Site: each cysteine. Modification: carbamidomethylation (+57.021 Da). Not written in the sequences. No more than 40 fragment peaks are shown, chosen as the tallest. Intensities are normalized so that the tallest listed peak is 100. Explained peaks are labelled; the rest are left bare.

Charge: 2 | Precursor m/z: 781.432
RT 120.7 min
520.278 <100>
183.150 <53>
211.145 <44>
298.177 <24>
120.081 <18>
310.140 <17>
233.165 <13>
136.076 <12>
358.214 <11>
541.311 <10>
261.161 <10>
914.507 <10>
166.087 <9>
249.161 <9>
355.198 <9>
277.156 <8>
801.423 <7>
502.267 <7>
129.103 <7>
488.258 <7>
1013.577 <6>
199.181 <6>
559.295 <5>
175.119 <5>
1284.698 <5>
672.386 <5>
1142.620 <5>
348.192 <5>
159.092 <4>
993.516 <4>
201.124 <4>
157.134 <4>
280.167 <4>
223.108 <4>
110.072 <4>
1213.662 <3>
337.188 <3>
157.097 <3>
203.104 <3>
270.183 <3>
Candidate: unknown

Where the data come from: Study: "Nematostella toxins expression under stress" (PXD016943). Material from Nematostella vectensis was analysed. Sample details: material: whole polyps (3 females pooled); strain: North Carolina population; treatment: control (20 °C, normal conditions). Enzyme: trypsin. Acquisition details: instrument Q Exactive, fragmentation HCD.